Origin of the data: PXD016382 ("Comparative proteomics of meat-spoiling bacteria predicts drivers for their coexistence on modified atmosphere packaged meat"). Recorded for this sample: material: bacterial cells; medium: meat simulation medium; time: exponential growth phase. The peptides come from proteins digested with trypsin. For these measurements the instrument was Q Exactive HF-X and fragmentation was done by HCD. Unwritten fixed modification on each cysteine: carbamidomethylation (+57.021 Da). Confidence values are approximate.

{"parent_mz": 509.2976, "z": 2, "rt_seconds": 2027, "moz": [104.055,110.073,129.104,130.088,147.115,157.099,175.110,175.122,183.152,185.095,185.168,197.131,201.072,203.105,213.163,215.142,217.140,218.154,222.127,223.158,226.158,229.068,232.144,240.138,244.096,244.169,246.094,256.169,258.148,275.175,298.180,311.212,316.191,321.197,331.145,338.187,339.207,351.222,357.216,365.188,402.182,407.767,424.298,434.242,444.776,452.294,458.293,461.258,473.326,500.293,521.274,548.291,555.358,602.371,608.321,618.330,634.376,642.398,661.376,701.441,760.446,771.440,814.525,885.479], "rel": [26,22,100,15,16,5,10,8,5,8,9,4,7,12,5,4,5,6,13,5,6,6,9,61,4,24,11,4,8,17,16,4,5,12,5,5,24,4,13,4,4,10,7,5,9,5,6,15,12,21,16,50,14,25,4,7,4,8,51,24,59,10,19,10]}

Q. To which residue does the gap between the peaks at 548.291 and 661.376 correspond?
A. Between the peaks lies a gap of 113.085, matching leucine or isoleucine (L/I), for which the residue mass is 113.084.

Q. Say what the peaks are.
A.
y(1) +K: 147.115
y(2) +A: 218.154
y(3) +G: 275.175
y(4) +W: 461.258
y(5) +S: 548.291
y(6) +I: 661.376
y(7) +V: 760.446
y(8) 2+ +K: 444.776
b(2) +EK: 258.148
b(3) +V: 357.216
y(1)-H2O: 129.104
y(1)-NH3: 130.088
b(2)-H2O: 240.138
b(3)-H2O: 339.207
b(4)-H2O: 452.294
precursor-H2O 2+: 500.293
int VI-CO: 185.168
int VI: 213.163
int SWG: 331.145
int SWGA: 402.182

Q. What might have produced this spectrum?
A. EKVISWGAK (very strong, 99%)

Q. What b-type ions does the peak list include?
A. b2 and b3.

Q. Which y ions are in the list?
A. y1, y2, y3, y4, y5, y6, y7 and y8.